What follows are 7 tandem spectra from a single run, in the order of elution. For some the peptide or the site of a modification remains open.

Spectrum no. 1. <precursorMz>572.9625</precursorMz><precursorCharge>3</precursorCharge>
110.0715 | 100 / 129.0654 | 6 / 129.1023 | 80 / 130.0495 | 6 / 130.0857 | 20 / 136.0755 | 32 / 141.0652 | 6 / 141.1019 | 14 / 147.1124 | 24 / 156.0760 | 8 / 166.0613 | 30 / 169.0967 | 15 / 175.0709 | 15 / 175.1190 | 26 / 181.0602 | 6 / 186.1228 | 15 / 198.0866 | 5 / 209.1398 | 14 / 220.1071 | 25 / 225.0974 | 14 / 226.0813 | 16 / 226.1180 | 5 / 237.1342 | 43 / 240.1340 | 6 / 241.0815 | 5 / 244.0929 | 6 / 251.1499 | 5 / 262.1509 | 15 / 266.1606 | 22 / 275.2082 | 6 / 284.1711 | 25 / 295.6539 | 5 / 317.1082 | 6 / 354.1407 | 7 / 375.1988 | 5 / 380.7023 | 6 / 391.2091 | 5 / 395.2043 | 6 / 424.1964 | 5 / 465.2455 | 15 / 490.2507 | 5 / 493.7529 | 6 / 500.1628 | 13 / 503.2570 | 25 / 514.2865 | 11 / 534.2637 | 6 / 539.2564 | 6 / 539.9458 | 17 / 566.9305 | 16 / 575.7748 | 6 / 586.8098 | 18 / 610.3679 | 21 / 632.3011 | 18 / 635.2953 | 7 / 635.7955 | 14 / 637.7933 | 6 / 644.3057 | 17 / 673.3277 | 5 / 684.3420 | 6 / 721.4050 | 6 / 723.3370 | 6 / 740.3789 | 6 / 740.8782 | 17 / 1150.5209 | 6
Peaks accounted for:
147.1124: y1 +K
284.1711: y2 +H
534.2637: y9^2
684.3420: y11^2 +DK(cam)
740.8782: y12^2 +L
237.1342: b2 +VH
465.2455: b4 +LD
721.4050: b6 +K(cam)A
129.1023: y1-H2O
130.0857: y1-NH3
266.1606: y2-H2O
395.2043: y3-H2O
723.3370: y6-NH3
209.1398: a2
110.0715: immonium H
Top hit: VHLDK(cam)AQQNNVEHK
Confidence: 0.70

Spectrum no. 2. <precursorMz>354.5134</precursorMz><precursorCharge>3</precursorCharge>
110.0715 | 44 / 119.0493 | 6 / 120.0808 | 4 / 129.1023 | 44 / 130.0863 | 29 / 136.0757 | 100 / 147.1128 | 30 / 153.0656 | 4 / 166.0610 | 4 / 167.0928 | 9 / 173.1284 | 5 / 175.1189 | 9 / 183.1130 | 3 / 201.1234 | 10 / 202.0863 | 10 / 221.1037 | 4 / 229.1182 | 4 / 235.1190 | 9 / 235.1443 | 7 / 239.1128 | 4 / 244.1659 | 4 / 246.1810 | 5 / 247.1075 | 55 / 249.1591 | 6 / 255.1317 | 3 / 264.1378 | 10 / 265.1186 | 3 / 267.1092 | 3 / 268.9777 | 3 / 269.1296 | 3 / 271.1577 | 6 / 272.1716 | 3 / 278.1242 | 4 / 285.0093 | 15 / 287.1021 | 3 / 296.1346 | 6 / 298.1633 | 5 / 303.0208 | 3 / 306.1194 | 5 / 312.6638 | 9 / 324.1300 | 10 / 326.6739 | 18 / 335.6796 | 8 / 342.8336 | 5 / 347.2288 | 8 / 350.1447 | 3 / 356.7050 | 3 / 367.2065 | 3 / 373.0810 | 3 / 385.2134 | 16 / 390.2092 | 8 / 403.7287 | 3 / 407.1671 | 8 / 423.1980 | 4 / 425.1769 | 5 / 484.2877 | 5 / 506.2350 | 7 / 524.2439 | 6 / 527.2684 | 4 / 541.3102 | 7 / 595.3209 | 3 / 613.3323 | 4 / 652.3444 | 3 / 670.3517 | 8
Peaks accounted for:
147.1128: y1 +K
246.1810: y2 +V
347.2288: y3 +T
541.3102: y4 +H(cam)
271.1577: y4^2
670.3517: y5 +E
335.6796: y5^2
385.2134: y6^2 +V
129.1023: y1-H2O
130.0863: y1-NH3
652.3444: y5-H2O
326.6739: y5-H2O^2
265.1186: a2
173.1284: int TV-CO
183.1130: int TV-H2O
201.1234: int TV
229.1182: int VE
278.1242: int H(cam)T-H2O
296.1346: int H(cam)T
306.1194: int EH(cam)-H2O
324.1300: int EH(cam)
407.1671: int EH(cam)T-H2O
423.1980: int VEH(cam)
425.1769: int EH(cam)T
524.2439: int VEH(cam)T
110.0715: immonium H
136.0757: immonium Y
Top hit: EYVEH(cam)TVK
Confidence: 0.70

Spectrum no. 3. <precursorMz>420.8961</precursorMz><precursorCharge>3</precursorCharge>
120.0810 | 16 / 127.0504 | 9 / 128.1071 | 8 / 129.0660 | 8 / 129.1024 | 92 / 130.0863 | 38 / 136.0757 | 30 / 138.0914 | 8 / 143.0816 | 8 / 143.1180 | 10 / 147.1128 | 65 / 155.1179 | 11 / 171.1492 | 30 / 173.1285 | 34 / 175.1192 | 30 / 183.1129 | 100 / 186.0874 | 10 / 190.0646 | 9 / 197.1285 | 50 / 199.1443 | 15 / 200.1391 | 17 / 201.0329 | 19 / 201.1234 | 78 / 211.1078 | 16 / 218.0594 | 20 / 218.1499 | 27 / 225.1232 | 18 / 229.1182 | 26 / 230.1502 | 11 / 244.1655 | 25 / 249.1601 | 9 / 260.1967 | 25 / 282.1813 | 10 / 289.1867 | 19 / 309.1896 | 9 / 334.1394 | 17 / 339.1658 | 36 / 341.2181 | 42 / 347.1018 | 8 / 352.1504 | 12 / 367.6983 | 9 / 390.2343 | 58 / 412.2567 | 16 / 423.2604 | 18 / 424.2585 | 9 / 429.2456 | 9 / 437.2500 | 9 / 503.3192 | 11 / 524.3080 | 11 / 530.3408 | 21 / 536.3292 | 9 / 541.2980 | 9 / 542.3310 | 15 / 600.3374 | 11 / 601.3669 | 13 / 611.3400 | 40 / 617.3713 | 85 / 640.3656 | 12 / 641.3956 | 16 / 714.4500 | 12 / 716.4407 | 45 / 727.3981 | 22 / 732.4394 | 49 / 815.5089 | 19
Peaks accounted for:
175.1192: y1 +R
530.3408: y4 +GK(cam)L
617.3713: y5 +S
309.1896: y5^2
716.4407: y6 +V
815.5089: y7 +V
218.0594: b2 +GC(cam)
347.1018: b3 +E
190.0646: a2
Top hit: GC(cam)EVVVSGK(cam)LR
Confidence: 0.70

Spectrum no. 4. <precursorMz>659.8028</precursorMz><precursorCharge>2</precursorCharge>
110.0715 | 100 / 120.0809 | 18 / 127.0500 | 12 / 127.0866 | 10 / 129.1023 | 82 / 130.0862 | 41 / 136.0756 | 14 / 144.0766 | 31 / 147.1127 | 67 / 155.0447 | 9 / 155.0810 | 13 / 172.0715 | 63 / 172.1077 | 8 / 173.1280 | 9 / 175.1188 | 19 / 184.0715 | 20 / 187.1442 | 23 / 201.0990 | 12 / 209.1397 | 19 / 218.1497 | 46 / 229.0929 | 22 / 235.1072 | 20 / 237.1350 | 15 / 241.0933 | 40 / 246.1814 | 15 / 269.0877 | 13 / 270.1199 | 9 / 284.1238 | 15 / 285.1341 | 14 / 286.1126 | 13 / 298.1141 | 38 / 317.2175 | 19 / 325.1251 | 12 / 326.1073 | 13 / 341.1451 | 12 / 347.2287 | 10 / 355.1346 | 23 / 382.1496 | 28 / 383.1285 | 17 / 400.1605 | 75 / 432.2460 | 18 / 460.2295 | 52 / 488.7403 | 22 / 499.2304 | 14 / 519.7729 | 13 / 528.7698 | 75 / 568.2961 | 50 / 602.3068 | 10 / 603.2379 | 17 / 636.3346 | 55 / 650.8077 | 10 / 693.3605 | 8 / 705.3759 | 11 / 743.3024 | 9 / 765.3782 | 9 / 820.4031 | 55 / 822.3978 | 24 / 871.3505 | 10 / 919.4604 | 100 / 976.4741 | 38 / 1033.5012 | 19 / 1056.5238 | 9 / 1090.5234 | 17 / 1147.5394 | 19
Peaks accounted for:
147.1127: y1 +K
218.1497: y2 +A
317.2175: y3 +V
432.2460: y4 +D
636.3346: y6 +GF
765.3782: y7 +E
822.3978: y8 +G
919.4604: y9 +P
460.2295: y9^2
976.4741: y10 +G
488.7403: y10^2
1033.5012: y11 +G
1090.5234: y12 +G
1147.5394: y13 +G
172.0715: b2 +(cam)-GG
229.0929: b3 +G
286.1126: b4 +G
400.1605: b6 +GG
129.1023: y1-H2O
130.0862: y1-NH3
325.1251: b5-H2O
382.1496: b6-H2O
144.0766: a2
201.0990: a3
127.0866: int GP-CO
155.0810: int GP
284.1238: int PGE
341.1451: int GPGE
603.2379: int PGEGFD
120.0809: immonium F
Top hit: (cam)-GGGGGGPGEGFDVAK
Confidence: 0.60

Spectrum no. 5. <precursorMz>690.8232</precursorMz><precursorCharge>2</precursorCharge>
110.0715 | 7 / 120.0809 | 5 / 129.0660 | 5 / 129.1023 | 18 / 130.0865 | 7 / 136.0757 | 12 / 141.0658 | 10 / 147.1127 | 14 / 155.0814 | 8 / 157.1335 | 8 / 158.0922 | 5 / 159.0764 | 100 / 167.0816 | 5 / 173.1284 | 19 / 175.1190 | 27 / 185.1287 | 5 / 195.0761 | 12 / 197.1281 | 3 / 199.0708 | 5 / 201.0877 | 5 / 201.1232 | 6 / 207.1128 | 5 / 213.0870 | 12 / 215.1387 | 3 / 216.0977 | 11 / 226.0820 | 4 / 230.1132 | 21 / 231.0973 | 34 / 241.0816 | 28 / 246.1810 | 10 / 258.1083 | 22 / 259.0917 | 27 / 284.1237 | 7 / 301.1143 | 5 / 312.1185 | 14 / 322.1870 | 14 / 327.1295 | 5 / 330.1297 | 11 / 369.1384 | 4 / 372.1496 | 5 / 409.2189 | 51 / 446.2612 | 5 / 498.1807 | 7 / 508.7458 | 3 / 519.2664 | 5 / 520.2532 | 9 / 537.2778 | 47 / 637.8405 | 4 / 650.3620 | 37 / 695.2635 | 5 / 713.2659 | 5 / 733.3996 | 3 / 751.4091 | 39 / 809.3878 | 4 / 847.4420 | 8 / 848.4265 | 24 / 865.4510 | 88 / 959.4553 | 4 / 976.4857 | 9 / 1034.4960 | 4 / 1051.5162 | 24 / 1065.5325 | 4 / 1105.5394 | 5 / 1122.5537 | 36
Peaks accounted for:
175.1190: y1 +R
322.1870: y2 +F
409.2189: y3 +S
537.2778: y4 +Q
650.3620: y5 +L
751.4091: y6 +T
865.4510: y7 +N
1051.5162: y8 +E(cam)
1122.5537: y9 +A
259.0917: b2 +EE
330.1297: b3 +A
158.0922: y1-NH3
519.2664: y4-H2O
520.2532: y4-NH3
733.3996: y6-H2O
847.4420: y7-H2O
848.4265: y7-NH3
1034.4960: y8-NH3
241.0816: b2-H2O
312.1185: b3-H2O
498.1807: b4-H2O
231.0973: a2
197.1281: int TL-H2O
201.0877: int EA
215.1387: int TL
216.0977: int NT
230.1132: int AE(cam)-CO
258.1083: int AE(cam)
301.1143: int E(cam)N
372.1496: int AE(cam)N
120.0809: immonium F
Top hit: EEAE(cam)NTLQSFR
Confidence: 0.75

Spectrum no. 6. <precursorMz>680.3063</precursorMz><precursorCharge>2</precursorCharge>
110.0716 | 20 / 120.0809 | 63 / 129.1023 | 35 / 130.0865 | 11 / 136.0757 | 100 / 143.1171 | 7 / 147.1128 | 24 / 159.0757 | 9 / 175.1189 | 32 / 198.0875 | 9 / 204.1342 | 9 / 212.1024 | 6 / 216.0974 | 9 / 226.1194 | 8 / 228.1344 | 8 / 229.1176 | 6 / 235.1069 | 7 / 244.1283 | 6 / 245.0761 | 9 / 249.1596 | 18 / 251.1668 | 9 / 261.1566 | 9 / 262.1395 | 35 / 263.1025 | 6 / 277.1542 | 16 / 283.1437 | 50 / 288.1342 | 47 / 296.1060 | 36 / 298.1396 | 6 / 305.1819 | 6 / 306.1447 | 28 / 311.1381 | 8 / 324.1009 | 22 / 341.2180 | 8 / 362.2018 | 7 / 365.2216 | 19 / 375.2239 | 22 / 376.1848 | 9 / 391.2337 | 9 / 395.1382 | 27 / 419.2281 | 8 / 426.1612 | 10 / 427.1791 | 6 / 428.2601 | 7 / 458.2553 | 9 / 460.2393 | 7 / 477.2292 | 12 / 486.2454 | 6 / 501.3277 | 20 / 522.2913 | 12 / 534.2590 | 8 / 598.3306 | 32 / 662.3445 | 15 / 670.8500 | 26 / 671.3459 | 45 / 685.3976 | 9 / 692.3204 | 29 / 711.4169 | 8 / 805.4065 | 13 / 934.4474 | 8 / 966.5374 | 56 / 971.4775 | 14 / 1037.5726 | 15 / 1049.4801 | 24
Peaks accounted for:
147.1128: y1 +K
204.1342: y2 +G
305.1819: y3 +T
477.2292: y4 +D(cam)
692.3204: y6 +SQ
805.4065: y7 +I
934.4474: y8 +E
1049.4801: y9 +D
311.1381: b2 +YF
426.1612: b3 +D
129.1023: y1-H2O
130.0865: y1-NH3
283.1437: a2
120.0809: immonium F
136.0757: immonium Y
Top hit: YFDEISQD(cam)TGK
Confidence: 0.70

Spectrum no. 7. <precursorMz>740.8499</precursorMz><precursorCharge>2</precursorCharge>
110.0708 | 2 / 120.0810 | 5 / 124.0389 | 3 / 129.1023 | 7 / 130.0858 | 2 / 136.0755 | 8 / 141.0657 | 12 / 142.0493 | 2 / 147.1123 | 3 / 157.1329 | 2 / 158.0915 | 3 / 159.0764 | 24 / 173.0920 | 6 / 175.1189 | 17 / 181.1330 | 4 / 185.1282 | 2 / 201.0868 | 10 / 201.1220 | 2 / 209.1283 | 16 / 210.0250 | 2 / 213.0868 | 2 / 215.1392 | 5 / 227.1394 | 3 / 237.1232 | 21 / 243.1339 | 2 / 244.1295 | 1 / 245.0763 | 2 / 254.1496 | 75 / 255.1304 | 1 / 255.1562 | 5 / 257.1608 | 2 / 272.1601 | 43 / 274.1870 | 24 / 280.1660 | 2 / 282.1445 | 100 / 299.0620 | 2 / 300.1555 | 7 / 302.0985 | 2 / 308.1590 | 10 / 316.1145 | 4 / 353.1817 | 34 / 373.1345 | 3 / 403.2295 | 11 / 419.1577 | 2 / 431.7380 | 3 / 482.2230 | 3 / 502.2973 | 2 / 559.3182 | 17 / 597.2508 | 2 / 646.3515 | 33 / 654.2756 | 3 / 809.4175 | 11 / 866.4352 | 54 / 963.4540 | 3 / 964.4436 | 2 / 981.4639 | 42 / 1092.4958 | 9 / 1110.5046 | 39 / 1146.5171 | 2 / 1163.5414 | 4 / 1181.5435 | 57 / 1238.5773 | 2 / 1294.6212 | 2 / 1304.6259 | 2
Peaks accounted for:
175.1189: y1 +R
274.1870: y2 +V
403.2295: y3 +E
502.2973: y4 +V
559.3182: y5 +G
646.3515: y6 +S
809.4175: y7 +Y
866.4352: y8 +G
981.4639: y9 +D
1110.5046: y10 +E
1181.5435: y11 +A
1294.6212: y12 +L
300.1555: b2 +E(cam)L
158.0915: y1-NH3
257.1608: y2-NH3
963.4540: y9-H2O
964.4436: y9-NH3
1092.4958: y10-H2O
1163.5414: y11-H2O
282.1445: b2-H2O
353.1817: b3-H2O
482.2230: b4-H2O
597.2508: b5-H2O
654.2756: b6-H2O
159.0764: a1
272.1601: a2
157.1329: int LA-CO
173.0920: int AE-CO
185.1282: int LA
201.0868: int AE
244.1295: int SGV
245.0763: int ED
302.0985: int EDG
316.1145: int AED
373.1345: int AEDG
136.0755: immonium Y
Top hit: E(cam)LAEDGYSGVEVR
Confidence: 0.70
Close rivals: (cam)-ELAEDGYSGVEVR (confidence 0.15)

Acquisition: The biological source of the sample is Homo sapiens. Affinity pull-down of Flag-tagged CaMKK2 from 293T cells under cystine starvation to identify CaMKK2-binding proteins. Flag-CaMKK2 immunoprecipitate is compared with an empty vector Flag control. The sample: strain: HEK293T; material: cells; genotype: Flag empty vector; treatment: pull-down control (Flag empty vector); extract: anti-Flag immunoprecipitate. Enzyme used for proteolysis: trypsin. Mass spectrometer Q Exactive, fragmentation HCD.